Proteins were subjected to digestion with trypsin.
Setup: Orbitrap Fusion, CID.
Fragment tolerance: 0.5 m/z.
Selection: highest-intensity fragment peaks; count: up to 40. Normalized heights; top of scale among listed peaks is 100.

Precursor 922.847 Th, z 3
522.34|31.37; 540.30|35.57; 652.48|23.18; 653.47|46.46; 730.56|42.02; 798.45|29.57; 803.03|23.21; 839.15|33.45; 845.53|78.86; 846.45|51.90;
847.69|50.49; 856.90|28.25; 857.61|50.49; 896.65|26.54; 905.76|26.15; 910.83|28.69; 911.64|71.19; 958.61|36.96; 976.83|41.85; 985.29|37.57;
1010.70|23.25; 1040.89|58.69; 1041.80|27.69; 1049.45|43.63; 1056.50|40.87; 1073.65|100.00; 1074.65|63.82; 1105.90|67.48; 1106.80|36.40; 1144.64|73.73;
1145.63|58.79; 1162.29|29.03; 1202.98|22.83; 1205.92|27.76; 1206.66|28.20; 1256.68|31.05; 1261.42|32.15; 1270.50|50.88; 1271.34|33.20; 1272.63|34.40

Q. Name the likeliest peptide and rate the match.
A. QVESLLQQKPELTQADLDQASVVVK [99%]

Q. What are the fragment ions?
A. 652.48 (b_6-H2O) | 730.56 (y_7) | 798.45 (b_7) | 803.03 (b_14-H2O(2+)) | 845.53 (y_8) | 846.45 (y_8 iso1) | 856.90 (y_16(2+)) | 958.61 (y_9) | 985.29 (y_18(2+)) | 1049.45 (y_19(2+)) | 1073.65 (y_10) | 1074.65 (y_10 iso1) | 1105.90 (y_20(2+)) | 1144.64 (y_11) | 1145.63 (y_11 iso1) | 1162.29 (b_21(2+) or y_21(2+)) | 1202.98 (b_22-H2O(2+) or b_22-NH3(2+)) | 1205.92 (y_22(2+)) | 1261.42 (b_23(2+)) | 1270.50 (y_23(2+)) | 1272.63 (y_12)

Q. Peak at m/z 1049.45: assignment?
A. The ion y_19(2+) gives the peak at m/z 1049.45; it corresponds to the last 19 residues (QQKPELTQADLDQASVVVK), charge 2+.

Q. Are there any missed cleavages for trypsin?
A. No.